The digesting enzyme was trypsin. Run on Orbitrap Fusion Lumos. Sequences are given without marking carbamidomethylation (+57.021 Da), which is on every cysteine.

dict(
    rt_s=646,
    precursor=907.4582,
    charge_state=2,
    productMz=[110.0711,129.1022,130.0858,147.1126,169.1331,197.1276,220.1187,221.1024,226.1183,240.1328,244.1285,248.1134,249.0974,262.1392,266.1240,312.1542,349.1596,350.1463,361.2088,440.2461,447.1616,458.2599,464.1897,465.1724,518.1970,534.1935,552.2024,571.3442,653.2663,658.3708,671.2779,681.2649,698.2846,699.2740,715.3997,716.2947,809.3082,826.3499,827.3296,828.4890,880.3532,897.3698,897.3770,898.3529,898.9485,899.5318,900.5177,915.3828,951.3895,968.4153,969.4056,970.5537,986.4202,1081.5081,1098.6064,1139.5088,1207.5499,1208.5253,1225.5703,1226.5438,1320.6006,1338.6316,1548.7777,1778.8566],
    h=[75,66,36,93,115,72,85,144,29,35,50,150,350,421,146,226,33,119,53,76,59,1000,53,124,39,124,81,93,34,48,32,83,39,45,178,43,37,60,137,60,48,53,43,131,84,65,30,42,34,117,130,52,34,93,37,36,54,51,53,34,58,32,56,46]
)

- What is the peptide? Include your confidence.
  QHTDSFQAALGSLPVDK
How sure: 0.99

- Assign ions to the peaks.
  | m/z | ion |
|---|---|
| 147.1126 | y1+ |
| 262.1392 | y2+ |
| 361.2088 | y3+ |
| 458.2599 | y4+ |
| 571.3442 | y5+ |
| 658.3708 | y6+ |
| 715.3997 | y7+ |
| 828.4890 | y8+ |
| 899.5318 | y9+ |
| 970.5537 | y10+ |
| 1098.6064 | y11+ |
| 1548.7777 | y15+ |
| 266.1240 | b2+ |
| 716.2947 | b6+ |
| 915.3828 | b8+ |
| 986.4202 | b9+ |
| 129.1022 | y1-H2O+ |
| 130.0858 | y1-NH3+ |
| 244.1285 | y2-H2O+ |
| 440.2461 | y4-H2O+ |
| 248.1134 | b2-H2O+ |
| 249.0974 | b2-NH3+ |
| 349.1596 | b3-H2O+ |
| 350.1463 | b3-NH3+ |
| 464.1897 | b4-H2O+ |
| 465.1724 | b4-NH3+ |
| 552.2024 | b5-NH3+ |
| 698.2846 | b6-H2O+ |
| 699.2740 | b6-NH3+ |
| 826.3499 | b7-H2O+ |
| 827.3296 | b7-NH3+ |
| 897.3770 | b8-H2O+ |
| 898.3529 | b8-NH3+ |
| 968.4153 | b9-H2O+ |
| 969.4056 | b9-NH3+ |
| 1081.5081 | b10-H2O+ |
| 1139.5088 | b11-NH3+ |
| 1225.5703 | b12-H2O+ |
| 1226.5438 | b12-NH3+ |
| 1338.6316 | b13-H2O+ |
| 898.9485 | prec-NH3++ |
| 169.1331 | internal PV-CO |
| 197.1276 | internal PV |
| 312.1542 | internal PVD |
| 110.0711 | imm H |

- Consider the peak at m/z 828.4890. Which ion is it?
  m/z 828.4890: y8+, the last 8 residues (LGSLPVDK), charge 1+.

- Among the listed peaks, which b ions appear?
  b2, b6, b8 and b9.